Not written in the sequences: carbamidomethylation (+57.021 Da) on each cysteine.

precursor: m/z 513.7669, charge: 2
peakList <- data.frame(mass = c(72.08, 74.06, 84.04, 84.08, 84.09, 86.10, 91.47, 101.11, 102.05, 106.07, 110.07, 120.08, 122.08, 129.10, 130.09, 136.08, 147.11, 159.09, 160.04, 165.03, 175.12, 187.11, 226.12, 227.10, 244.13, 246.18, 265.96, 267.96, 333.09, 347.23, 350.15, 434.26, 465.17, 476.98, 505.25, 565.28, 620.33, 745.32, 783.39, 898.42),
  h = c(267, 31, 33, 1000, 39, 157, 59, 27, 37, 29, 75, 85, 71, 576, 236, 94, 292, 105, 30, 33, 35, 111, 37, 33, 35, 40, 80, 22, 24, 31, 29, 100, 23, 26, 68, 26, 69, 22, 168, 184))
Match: KDYWSTVK
P(correct): 99%
Modified residues: none
Theoretical neutral mass: 1025.5182 Da
Bonds covered: 7 of 7
Source protein: Apolipoprotein C-III (APOC3, P02656)
Measured neutral mass: 1025.519 Da
Order taken from the database: none
Fragment ions: {"y1": 147.11, "y2": 246.18, "y3": 347.23, "y4": 434.26, "y5": 620.33, "y6": 783.39, "y7": 898.42, "b2": 244.13, "y1-H2O": 129.10, "y1-NH3": 130.09, "b2-H2O": 226.12, "b2-NH3": 227.10, "a1": 101.11, "p-NH3++": 505.25, "int. YW": 350.15, "int. DYW": 465.17, "imm. V": 72.08, "imm. T": 74.06, "imm. K-NH3": 84.08, "imm. Y": 136.08, "imm. W": 159.09}

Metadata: This sample is of Homo sapiens origin. Sample conditions: material: urine; time: within 72 hours of birth; extract: MStern Blotting tryptic digest. Digestion enzyme: trypsin. Acquired on Q Exactive with HCD.